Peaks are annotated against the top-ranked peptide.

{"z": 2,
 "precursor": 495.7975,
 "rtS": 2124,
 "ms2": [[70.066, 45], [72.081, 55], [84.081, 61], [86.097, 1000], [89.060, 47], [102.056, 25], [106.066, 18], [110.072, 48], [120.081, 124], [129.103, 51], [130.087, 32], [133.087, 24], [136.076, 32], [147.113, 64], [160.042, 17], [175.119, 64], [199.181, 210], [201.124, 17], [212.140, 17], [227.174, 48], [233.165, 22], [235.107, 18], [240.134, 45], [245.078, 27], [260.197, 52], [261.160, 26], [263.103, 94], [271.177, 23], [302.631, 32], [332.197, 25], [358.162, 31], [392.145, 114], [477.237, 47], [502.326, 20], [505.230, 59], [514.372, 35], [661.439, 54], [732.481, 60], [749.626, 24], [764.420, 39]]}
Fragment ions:
  147.113 y1 +K
  260.197 y2 +I
  502.326 y4 +EI
  764.420 y6 +FD
  227.174 b2 +LL
  129.103 y1-H2O
  130.087 y1-NH3
  199.181 a2
  233.165 internal LF-CO
  235.107 internal FD-CO
  245.078 internal DE
  261.160 internal LF
  263.103 internal FD
  358.162 internal DEI
  392.145 internal FDE
  505.230 internal LFDE
  84.081 Imm-K-NH3
  86.097 Imm-L/I
  102.056 Imm-E
  120.081 Imm-F
Matches:
1) LLFDEIIK - 90%
PTMs: none; Molecular formula: C48H79N9O13; Calculated mass: 989.5797 Da; Error: +0.7 ppm; Bonds covered: 4 of 7; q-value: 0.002; Protein: Poly(A)-specific ribonuclease PARN, putative (PF3D7_1443500, Q8IL36); Observed mass: 989.580 Da; Order not fixed by the main ion series: F3-D4, E5-I6

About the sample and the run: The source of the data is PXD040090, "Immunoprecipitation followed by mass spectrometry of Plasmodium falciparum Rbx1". Species: Plasmodium falciparum 3D7. Interaction partners of the Plasmodium falciparum RING-box protein Rbx1 were identified by Myc-Trap immunoprecipitation from parasites episomally expressing myc-tagged PfRbx1. Wild type D10 parasites processed the same way served as the control, with three experiments each. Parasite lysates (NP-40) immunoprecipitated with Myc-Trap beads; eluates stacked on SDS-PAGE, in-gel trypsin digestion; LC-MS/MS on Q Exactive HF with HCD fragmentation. Sample details: genotype: episomal PfRbx1-myc expression; treatment: Myc-Trap immunoprecipitation; extract: anti-Myc immunoprecipitate eluate. Cleavage enzyme: trypsin. Acquisition details: instrument Q Exactive HF, fragmentation HCD.